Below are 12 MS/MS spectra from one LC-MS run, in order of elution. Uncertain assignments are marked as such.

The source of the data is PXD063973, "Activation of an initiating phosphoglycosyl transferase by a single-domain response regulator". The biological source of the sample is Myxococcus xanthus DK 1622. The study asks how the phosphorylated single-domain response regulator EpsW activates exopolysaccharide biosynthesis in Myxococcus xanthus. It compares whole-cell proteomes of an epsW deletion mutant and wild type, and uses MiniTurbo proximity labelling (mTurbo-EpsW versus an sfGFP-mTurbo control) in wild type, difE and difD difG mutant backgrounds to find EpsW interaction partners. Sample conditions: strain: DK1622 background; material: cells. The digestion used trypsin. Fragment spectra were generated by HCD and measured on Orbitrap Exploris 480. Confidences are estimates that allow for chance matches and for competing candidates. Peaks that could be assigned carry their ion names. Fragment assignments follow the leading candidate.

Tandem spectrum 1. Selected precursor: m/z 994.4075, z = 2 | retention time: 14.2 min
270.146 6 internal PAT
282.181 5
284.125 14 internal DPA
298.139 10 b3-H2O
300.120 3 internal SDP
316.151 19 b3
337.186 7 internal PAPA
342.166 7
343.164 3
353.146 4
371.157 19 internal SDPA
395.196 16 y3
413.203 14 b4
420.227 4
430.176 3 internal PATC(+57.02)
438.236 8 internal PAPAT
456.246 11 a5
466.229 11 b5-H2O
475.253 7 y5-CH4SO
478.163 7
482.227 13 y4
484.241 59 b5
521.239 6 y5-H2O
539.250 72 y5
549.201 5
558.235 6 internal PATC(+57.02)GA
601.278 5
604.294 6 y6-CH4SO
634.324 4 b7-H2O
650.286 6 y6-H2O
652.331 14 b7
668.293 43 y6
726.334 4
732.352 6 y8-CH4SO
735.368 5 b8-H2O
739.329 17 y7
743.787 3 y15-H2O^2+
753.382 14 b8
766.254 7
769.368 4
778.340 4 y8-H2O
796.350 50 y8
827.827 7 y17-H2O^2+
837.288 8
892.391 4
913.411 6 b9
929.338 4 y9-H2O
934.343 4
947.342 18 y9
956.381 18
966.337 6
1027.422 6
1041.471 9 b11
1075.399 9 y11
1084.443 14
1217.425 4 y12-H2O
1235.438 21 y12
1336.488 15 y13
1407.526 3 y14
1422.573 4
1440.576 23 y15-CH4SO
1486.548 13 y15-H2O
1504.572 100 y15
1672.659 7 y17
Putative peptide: ISDPAPATC(+57.02)GAC(+47.98)GAEGSM(+15.99)TK, 90%

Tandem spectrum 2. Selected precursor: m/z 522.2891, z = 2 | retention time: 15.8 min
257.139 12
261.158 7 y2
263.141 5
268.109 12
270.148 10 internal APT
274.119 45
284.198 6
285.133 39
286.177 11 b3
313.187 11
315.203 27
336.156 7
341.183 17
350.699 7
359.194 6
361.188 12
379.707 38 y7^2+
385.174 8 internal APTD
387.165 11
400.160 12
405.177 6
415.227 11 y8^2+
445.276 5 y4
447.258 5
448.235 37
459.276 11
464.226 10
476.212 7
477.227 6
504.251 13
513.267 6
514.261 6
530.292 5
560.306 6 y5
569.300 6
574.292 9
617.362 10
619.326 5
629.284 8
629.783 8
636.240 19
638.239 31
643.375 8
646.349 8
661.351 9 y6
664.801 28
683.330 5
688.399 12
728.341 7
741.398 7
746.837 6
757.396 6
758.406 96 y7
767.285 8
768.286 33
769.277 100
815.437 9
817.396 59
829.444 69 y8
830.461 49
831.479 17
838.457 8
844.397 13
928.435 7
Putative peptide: TIAPTDAINK, 99%

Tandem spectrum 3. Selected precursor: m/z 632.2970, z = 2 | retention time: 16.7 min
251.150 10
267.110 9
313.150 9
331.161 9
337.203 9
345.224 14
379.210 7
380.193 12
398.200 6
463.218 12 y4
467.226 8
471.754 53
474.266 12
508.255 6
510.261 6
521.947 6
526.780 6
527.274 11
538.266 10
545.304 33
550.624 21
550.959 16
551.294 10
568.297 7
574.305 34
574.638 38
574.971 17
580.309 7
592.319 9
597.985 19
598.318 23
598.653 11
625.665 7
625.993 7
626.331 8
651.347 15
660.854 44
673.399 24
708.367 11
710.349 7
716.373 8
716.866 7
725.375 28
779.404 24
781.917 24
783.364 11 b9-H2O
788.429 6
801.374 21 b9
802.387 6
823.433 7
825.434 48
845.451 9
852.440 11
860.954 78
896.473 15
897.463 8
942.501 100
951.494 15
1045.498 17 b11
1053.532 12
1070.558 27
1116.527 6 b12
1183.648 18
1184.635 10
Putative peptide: KTDSPGAGSPFAE, 65% or another sequence or form, 35%

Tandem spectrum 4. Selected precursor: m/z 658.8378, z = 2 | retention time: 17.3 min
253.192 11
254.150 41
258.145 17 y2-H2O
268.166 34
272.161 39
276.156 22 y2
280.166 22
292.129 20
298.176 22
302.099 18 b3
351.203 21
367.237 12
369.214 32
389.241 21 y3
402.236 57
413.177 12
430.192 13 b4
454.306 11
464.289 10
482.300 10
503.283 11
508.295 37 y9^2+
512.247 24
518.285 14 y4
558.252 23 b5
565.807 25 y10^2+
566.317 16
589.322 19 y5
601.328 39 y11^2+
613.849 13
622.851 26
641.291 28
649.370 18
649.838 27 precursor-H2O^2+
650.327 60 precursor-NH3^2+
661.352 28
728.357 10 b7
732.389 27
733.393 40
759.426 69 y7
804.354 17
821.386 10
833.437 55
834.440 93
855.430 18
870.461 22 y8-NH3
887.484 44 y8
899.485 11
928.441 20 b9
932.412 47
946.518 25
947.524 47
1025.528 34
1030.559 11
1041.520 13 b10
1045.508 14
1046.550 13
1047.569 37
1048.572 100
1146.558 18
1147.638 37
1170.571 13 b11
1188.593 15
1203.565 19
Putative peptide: N(+0.98)ADKQGLAELEK, 99%

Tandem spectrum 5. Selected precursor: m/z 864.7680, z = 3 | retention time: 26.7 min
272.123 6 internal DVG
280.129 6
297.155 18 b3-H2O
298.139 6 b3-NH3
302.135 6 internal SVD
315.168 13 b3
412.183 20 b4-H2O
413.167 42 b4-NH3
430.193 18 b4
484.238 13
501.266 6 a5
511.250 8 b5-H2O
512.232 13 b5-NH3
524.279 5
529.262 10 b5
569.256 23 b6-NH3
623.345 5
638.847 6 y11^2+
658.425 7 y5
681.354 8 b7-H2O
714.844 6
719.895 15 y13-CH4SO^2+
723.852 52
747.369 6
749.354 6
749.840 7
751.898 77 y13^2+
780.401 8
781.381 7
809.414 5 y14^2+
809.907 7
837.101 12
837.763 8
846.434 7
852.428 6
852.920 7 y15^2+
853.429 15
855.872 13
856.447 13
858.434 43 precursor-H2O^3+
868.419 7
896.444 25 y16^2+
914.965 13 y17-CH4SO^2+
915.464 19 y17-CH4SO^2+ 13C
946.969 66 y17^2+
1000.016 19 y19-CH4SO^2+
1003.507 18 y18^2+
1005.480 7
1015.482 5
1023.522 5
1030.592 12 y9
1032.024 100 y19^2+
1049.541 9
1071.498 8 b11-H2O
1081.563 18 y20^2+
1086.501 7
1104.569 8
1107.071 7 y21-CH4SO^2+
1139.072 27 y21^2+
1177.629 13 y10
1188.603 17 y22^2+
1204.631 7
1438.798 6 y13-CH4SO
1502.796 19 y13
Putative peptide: QSVDVGITSSDPEVM(+15.99)GSLDKELIR as its M+1 isotope, 99%

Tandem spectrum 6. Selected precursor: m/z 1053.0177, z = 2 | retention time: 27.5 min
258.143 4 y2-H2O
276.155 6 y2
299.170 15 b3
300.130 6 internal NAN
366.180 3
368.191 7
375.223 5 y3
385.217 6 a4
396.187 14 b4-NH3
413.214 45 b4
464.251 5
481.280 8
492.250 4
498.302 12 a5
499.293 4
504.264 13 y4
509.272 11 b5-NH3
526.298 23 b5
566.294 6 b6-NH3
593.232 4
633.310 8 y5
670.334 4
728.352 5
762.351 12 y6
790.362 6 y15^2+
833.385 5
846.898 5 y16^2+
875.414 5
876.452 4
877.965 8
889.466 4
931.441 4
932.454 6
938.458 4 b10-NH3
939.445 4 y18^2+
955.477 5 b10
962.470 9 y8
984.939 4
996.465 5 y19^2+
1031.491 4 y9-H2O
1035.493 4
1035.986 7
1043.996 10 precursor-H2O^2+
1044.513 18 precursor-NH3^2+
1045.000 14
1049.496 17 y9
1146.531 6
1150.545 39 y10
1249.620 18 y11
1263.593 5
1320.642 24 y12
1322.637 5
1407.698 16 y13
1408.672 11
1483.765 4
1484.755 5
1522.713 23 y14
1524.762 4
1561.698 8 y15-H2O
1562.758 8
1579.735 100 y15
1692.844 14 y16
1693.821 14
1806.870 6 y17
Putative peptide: INANIGN(+0.98)SAVTSSIEEEVEK, 98%

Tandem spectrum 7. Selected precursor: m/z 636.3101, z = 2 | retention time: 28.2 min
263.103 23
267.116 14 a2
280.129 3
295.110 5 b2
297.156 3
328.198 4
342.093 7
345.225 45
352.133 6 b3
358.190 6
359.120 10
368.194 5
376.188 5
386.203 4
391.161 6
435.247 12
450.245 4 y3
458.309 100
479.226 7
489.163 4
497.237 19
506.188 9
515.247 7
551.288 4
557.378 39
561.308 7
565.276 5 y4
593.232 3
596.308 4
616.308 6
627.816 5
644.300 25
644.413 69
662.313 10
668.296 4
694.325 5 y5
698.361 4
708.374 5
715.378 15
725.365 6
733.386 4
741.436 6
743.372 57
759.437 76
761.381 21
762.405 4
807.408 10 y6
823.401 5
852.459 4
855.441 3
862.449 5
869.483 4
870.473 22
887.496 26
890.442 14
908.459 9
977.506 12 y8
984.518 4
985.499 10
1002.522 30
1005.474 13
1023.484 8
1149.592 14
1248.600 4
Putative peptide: MYGLLEN(+0.98)QFR, 60% or another sequence or form, 40%

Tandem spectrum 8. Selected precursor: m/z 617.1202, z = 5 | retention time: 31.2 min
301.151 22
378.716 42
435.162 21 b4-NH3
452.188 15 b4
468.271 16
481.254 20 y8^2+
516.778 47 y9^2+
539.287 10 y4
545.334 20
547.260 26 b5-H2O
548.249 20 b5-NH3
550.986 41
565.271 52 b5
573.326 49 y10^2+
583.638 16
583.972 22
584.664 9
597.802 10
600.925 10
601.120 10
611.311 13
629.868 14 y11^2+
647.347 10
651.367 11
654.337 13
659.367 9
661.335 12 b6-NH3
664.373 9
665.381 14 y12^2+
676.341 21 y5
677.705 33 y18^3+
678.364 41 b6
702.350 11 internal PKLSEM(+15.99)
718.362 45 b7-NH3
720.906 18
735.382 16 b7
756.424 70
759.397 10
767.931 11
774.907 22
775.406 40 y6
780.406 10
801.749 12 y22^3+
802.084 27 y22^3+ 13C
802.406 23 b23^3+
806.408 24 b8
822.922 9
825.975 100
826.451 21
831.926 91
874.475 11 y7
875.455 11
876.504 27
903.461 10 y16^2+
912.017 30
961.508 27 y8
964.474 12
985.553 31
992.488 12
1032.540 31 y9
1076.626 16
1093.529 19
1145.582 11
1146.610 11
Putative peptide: QHDALLGAEDPKLSEM(+15.99)ALLASVVHTYQK as its M+1 isotope, 98%

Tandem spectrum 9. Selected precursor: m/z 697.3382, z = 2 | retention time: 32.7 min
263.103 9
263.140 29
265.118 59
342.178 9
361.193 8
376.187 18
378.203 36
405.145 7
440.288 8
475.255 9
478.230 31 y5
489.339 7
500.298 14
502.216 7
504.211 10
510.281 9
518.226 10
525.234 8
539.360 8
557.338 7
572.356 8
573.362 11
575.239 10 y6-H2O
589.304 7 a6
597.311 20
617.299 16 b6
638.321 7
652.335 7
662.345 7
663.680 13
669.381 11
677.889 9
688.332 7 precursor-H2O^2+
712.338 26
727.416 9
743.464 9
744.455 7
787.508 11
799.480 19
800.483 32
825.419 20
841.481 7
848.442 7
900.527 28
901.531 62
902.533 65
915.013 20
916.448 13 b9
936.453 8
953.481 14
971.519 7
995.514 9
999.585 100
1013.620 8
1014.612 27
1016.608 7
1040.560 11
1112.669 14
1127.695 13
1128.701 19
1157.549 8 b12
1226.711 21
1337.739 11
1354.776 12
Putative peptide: VLSDMAIADPSGFA, 60% or another sequence or form, 40%

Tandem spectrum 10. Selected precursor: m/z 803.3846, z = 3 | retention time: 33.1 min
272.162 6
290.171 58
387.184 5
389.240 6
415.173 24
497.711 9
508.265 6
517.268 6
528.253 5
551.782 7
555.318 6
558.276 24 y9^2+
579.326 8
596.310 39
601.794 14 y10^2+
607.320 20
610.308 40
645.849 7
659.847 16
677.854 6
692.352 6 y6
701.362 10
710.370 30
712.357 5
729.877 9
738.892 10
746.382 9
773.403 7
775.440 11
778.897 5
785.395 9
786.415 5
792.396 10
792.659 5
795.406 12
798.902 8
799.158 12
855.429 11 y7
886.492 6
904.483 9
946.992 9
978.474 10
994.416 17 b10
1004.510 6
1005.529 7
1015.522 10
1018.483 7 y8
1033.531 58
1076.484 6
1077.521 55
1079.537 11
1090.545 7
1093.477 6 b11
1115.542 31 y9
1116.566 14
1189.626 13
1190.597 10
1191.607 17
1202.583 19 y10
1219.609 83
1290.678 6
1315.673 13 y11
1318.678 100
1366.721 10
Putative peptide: LDGSN(+0.98)GYTNAVISPYYDSMLVK, 75% or LDGSNGYTN(+0.98)AVISPYYDSMLVK, 10% or another sequence or form, 15%

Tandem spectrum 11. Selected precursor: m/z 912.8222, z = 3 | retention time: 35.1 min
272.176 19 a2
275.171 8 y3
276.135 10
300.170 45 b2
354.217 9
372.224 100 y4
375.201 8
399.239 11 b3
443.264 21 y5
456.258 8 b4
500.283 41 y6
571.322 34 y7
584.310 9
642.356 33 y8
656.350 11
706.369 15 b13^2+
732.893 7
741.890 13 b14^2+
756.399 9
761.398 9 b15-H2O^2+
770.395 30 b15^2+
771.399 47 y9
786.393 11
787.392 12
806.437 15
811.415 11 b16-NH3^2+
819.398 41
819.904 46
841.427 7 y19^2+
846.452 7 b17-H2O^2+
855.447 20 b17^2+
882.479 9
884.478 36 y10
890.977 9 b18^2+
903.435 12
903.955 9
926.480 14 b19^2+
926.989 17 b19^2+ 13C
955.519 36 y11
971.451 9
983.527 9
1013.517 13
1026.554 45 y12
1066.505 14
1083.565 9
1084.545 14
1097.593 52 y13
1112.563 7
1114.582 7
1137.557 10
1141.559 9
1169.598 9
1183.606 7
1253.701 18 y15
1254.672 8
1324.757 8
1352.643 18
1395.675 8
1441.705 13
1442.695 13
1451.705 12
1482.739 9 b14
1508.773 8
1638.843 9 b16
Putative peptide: LWVGLGKQDGLDEAGVAAALEAAGAPAGK as its M+1 isotope, 99%

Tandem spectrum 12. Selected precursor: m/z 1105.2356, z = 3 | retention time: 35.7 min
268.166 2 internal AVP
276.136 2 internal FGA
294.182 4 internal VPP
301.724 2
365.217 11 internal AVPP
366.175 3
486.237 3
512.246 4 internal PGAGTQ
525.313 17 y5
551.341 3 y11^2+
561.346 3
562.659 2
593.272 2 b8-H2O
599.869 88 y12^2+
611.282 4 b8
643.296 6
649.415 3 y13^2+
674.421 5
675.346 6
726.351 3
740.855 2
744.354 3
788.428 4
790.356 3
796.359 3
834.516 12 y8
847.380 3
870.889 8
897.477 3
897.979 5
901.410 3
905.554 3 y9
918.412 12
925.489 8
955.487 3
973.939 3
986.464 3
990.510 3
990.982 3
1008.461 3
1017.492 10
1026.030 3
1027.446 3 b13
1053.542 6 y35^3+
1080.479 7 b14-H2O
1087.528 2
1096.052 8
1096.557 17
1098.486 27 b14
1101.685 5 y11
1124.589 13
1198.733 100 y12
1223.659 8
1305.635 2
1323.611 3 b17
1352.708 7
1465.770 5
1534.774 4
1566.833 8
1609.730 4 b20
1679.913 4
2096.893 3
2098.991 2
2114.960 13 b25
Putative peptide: GPAADAGASSQGGAPGAGTQMFGAVPPVAPVIPPVGR as its M+1 isotope, 90%